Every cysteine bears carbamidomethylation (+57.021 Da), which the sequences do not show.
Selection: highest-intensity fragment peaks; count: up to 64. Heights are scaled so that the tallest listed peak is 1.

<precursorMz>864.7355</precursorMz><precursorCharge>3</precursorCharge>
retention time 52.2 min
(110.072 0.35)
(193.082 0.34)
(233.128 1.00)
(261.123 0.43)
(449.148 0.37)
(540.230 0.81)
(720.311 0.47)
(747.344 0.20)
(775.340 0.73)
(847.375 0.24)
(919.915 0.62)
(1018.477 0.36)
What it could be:
* REECSIPVCGGHGVTAQLTPYSSS - 0.60
Peak labels:
193.082  y2
540.230  y5
775.340  b6
720.311  b13++
919.915  b17++
847.375  b16-NH3++
1018.477  b19-NH3++
747.344  a6
233.128  internal PY-CO
261.123  internal PY
110.072  Imm-H

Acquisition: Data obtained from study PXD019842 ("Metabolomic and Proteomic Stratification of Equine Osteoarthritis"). Source species: Equus caballus. Sample details: material: synovial fluid; extract: ProteoMiner depleted. Digest: trypsin. The instrument used was Q Exactive.